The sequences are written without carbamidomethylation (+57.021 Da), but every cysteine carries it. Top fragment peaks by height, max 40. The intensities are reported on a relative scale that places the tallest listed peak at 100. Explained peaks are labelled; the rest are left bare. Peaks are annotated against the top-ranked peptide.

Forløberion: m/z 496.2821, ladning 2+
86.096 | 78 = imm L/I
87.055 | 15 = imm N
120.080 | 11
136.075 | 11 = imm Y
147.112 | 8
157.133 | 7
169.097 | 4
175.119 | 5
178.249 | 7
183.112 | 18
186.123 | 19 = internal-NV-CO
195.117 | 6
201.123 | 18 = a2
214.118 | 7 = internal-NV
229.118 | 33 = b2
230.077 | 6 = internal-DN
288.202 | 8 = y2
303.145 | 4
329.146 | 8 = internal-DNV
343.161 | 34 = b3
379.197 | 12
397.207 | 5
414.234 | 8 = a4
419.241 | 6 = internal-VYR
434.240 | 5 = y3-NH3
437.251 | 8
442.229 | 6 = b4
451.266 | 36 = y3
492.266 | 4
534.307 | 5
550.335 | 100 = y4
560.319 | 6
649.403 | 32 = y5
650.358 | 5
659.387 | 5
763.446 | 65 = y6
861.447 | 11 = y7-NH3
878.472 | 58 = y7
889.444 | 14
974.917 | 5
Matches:
1. LDNVVYRL (prob. 99%)
Monoisotopic mass: 990.5498 Da
Explained intensity: 80%
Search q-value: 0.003
Protein: Small ribosomal subunit protein uS4 (rpsD, A0A0H5BM77)
Species: Prevotella intermedia
Observed mass: 990.550 Da
Termini: one end was not made by the enzyme
Order not shown by the fragments: R7-L8

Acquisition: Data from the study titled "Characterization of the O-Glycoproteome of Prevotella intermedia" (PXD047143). The sample comes from Prevotella intermedia ATCC 25611 = DSM 20706. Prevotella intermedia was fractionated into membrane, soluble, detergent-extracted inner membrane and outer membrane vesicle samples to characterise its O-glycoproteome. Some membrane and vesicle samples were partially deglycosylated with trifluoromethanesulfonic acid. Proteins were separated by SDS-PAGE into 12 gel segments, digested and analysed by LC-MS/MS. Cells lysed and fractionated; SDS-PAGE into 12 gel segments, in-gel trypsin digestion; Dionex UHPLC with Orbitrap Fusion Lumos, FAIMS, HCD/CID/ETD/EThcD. Experimental condition: strain: ATCC 25611. Protease for the digest: trypsin. Spectrometer: Orbitrap Fusion Lumos.